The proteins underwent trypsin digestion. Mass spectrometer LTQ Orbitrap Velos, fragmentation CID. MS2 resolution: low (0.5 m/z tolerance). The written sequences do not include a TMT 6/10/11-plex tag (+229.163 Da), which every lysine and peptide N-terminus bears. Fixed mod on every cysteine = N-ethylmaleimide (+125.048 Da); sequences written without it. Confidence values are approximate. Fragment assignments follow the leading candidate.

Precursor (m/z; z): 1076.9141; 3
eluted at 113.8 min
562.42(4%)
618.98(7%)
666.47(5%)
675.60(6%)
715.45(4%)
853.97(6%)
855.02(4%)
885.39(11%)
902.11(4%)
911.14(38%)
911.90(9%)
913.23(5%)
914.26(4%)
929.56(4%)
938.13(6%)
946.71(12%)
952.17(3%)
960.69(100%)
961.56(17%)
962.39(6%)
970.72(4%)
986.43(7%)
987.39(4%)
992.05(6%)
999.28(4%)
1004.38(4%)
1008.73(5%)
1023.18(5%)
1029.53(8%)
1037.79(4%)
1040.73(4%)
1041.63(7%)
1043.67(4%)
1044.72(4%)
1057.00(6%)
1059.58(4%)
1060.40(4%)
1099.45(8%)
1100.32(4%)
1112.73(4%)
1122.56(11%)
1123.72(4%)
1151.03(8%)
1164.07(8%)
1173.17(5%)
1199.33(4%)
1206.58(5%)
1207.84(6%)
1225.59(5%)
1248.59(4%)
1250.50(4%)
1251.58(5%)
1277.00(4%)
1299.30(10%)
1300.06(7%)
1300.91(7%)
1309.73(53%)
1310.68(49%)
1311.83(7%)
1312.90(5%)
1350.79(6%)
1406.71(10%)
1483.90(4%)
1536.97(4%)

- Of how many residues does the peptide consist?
  28 residues long.

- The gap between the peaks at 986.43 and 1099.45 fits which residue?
  Delta = 113.02; match: leucine or isoleucine (L/I) (residue mass 113.08).

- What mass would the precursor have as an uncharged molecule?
  The expression (m/z − 1.00728) × 3 evaluates to 3227.720 Da.

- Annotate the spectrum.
  y9 = 885.39; y10 = 986.43; y11 = 1099.45; y13 = 1309.73; y21^2+ = 1151.03; b5 = 715.45; b7 = 929.56; b14^2+ = 911.14; b15^2+ = 960.69; b18^2+ = 1122.56; y10 iso1 = 987.39; y11 iso1 = 1100.32; y13 iso1 = 1310.68

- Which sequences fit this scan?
  GTVIDVDHGIICENVPIITPAGEVVASR
Reliability: confident

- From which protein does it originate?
  ATP-binding cassette sub-family D member 2 (Abcd2, Q61285), residues 470 to 497.

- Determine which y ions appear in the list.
  y9, y10, y11, y13 and y21.

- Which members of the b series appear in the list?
  b5, b7, b14, b15 and b18.

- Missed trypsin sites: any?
  Missed sites: 0.